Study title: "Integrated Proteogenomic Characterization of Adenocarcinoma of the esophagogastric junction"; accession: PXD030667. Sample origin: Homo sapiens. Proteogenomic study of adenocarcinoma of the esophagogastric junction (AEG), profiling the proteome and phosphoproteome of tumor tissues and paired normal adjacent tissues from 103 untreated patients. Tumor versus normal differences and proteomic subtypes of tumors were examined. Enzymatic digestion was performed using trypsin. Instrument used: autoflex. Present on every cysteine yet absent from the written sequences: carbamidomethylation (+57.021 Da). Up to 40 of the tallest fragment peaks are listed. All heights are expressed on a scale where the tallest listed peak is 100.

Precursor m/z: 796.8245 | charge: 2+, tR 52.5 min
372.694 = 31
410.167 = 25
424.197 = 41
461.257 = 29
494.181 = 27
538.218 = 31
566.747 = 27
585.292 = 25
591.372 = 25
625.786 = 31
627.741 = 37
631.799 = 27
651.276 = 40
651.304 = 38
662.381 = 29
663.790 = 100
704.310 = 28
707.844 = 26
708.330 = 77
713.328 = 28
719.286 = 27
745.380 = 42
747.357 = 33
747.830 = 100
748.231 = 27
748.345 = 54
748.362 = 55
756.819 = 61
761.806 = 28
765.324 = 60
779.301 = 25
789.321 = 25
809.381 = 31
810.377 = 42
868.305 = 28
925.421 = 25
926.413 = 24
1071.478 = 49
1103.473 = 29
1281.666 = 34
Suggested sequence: APS(ph)WFDTGLSEM(ox)R
Conf.: 0.90
Formula: C66H98N17O25PS | Monoisotopic mass: 1591.6378 Da | Mass error: -2.1 ppm | Bonds covered: 4 of 12 | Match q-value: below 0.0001 | Precursor neutral mass: 1591.634 Da | Order taken from the database: A1-W4, F5-D6, L9-R13
Peaks accounted for:
* 747.830 = precursor-H3PO4^2
* 663.790 = y11-H3PO4^2
* 708.330 = y6
* 1071.478 = y9
* 745.380 = y7-CH4SO
* 424.197 = b4-H3PO4
* 651.304 = y5
* 809.381 = y7